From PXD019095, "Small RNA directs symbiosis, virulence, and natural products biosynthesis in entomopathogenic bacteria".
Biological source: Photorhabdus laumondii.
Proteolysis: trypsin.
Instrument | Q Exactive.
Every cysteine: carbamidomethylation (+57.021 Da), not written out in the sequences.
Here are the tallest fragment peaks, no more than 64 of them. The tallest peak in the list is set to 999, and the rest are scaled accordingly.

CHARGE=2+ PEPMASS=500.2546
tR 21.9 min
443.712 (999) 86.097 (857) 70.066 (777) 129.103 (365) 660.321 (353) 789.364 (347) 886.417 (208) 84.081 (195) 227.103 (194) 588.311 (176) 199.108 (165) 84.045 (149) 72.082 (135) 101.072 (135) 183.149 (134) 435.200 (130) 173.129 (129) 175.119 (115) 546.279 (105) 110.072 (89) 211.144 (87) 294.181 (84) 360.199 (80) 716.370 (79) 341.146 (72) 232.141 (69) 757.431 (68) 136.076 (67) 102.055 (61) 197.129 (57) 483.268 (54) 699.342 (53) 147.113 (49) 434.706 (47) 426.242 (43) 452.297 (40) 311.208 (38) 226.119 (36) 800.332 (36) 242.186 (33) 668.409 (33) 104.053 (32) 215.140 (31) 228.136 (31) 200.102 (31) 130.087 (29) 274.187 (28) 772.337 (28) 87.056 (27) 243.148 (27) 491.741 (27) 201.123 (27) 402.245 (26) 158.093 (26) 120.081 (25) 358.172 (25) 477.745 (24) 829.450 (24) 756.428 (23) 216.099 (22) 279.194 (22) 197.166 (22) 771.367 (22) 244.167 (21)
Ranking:
1. LPENWQGR, very high
Modifications: none
Elemental formula: C44H66N14O13
Calculated monoisotopic mass: 998.4934 Da
Precursor mass error: +1.3 ppm
Explained intensity: 69%
Source protein: UDP-N-acetylmuramoyl-L-alanyl-D-glutamate--2,6-diaminopimelate ligase (murE, Q7N142)
Measured neutral mass: 998.495 Da
Residues whose order the peaks leave open: none
Fragment ions:
mz,ion
70.066,P immonium
84.045,E-H2O immonium
86.097,L/I immonium
87.056,N immonium
101.072,Q immonium
102.055,E immonium
158.093,y(1)-NH3
175.119,y(1)
183.149,a(2)
199.108,int PE-CO
211.144,b(2)
227.103,int PE
232.141,y(2)
341.146,int PEN
360.199,y(3)
434.706,y(7)-H2O++
435.200,y(7)-NH3++
443.712,y(7)++
491.741,p-NH3++
546.279,y(4)
660.321,y(5)
772.337,y(6)-NH3
789.364,y(6)
886.417,y(7)